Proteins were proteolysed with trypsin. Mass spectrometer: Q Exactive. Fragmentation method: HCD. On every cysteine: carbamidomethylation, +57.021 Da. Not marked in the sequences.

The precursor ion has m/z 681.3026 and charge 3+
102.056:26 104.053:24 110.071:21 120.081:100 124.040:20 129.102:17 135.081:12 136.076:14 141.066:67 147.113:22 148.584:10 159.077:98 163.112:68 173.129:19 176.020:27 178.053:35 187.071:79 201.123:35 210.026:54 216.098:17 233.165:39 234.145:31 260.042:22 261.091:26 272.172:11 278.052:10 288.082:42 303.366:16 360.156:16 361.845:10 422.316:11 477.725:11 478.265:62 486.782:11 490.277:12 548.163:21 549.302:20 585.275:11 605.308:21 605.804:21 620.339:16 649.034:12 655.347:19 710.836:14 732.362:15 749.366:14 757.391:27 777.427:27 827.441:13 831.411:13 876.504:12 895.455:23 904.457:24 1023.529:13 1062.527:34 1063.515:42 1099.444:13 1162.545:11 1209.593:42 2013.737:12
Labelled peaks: immonium F (120.081), a2+ (159.077), b2+ (187.071), y4+ (478.265), internal DGD (288.082), y11+ (1209.593), y10+ (1062.527), y2+ (234.145), y7+ (757.391), internal ME (261.091), immonium E (102.056), y8+ (904.457), immonium M (104.053), y1+ (147.113), immonium H (110.071), y11++ iso1 (605.804), y11++ (605.308), y5+ (549.302), y1-H2O+ (129.102), y6+ (620.339), internal MEV (360.156), y13-NH3++ (710.836)
Candidates, best first:
  GEDGDMEVFSAFHAAPFSK - 99%
Theoretical neutral mass: 2040.8887 Da
Matched intensity: 49%
Precursor neutral mass: 2040.886 Da